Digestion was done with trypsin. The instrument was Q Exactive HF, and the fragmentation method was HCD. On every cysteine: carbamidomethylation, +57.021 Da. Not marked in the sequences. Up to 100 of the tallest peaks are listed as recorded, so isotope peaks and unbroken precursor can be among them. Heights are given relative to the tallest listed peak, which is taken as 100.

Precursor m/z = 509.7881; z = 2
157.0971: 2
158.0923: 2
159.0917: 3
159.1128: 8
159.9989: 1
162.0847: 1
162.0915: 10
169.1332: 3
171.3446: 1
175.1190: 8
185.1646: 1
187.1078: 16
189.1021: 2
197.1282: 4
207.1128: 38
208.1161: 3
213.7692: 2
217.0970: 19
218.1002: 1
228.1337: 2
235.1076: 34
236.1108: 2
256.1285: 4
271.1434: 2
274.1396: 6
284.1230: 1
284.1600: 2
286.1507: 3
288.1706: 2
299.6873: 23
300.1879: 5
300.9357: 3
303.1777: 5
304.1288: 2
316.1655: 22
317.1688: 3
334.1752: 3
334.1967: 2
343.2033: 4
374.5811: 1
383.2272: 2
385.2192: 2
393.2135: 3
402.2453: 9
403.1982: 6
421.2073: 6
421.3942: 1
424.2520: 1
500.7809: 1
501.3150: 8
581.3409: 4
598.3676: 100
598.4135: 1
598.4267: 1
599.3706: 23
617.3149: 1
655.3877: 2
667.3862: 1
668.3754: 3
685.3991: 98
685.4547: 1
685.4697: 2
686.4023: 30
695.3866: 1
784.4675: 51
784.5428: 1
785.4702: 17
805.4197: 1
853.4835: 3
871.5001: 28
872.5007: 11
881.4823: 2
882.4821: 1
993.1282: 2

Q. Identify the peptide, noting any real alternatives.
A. {"FSVSPVVQR": 0.99}

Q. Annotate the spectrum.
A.
- y1-NH3, 158.0923
- SV-CO internal, 159.1128
- PV-CO internal, 169.1332
- y1, 175.1190
- SV internal, 187.1078
- PV internal, 197.1282
- a2, 207.1128
- a2 iso1, 208.1161
- b2-H2O, 217.0970
- b2-H2O iso1, 218.1002
- VQ internal, 228.1337
- b2, 235.1076
- b2 iso1, 236.1108
- SVS-H2O internal, 256.1285
- SVS internal, 274.1396
- VSP internal, 284.1600
- y2-NH3, 286.1507
- y5^2, 299.6873
- y5^2 iso1, 300.1879
- y2, 303.1777
- b3-H2O, 316.1655
- b3-H2O iso1, 317.1688
- b3, 334.1752
- y6-H2O^2, 334.1967
- y6^2, 343.2033
- VSPV internal, 383.2272
- y3-NH3, 385.2192
- a4, 393.2135
- y3, 402.2453
- b4-H2O, 403.1982
- b4, 421.2073
- PVVQ internal, 424.2520
- parent-H2O^2, 500.7809
- y4, 501.3150
- y5-NH3, 581.3409
- y5, 598.3676
- y5 iso1, 599.3706
- y6-H2O, 667.3862
- y6-NH3, 668.3754
- y6, 685.3991
- y6 iso1, 686.4023
- y7, 784.4675
- y7 iso1, 785.4702
- y8-H2O, 853.4835
- y8, 871.5001
- y8 iso1, 872.5007

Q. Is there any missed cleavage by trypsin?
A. No missed sites.